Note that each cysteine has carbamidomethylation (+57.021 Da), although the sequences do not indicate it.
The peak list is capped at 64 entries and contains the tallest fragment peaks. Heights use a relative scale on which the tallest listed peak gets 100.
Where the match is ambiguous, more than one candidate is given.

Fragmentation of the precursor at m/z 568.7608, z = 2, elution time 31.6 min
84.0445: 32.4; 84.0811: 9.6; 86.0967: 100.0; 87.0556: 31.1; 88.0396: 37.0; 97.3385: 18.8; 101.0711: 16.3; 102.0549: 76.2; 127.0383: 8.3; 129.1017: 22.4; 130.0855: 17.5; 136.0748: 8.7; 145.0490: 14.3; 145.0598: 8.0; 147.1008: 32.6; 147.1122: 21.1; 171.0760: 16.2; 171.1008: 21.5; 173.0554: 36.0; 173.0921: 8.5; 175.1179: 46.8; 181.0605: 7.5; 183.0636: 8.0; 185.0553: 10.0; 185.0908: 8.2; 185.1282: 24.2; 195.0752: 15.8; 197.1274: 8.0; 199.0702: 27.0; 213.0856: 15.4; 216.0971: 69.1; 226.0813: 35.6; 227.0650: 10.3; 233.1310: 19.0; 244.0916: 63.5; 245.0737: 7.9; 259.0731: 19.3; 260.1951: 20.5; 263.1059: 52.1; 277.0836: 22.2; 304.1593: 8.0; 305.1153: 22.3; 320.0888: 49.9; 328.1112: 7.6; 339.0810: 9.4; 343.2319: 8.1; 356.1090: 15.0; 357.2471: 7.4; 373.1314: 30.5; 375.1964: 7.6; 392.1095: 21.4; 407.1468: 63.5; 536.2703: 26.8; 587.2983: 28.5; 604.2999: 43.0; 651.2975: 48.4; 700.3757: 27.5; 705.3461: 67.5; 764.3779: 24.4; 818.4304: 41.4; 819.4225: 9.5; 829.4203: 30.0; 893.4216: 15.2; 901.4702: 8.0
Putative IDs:
#1 NEEIDEM[Oxidation]IK	secure
Calculated mass: 1135.5067 Da
Mass error: +0.3 ppm
Backbone bonds with an ion: 6 of 8
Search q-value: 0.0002
Neutral mass: 1135.507 Da
Order not shown by the fragments: N1-E2, E6-M7
Annotation: 147.11 -> y1, 260.20 -> y2, 536.27 -> y4, 651.30 -> y5, 764.38 -> y6, 893.42 -> y7, 244.09 -> b2, 373.13 -> b3, 129.10 -> y1-H2O, 130.09 -> y1-NH3, 343.23 -> y3-CH4SO, 587.30 -> y5-CH4SO, 829.42 -> y7-CH4SO, 226.08 -> b2-H2O, 227.07 -> b2-NH3, 356.11 -> b3-NH3, 87.06 -> a1, 216.10 -> a2, 392.11 -> int(DEM[Oxidation]), 84.04 -> imm. E-H2O, 84.08 -> imm. K-NH3, 86.10 -> imm. L/I, 88.04 -> imm. D, 102.05 -> imm. E

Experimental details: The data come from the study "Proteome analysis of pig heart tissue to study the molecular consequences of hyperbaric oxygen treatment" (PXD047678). The sample analysed here came from Sus scrofa domesticus. The proteins were cleaved with trypsin. Which instrument and fragmentation? Q Exactive and HCD.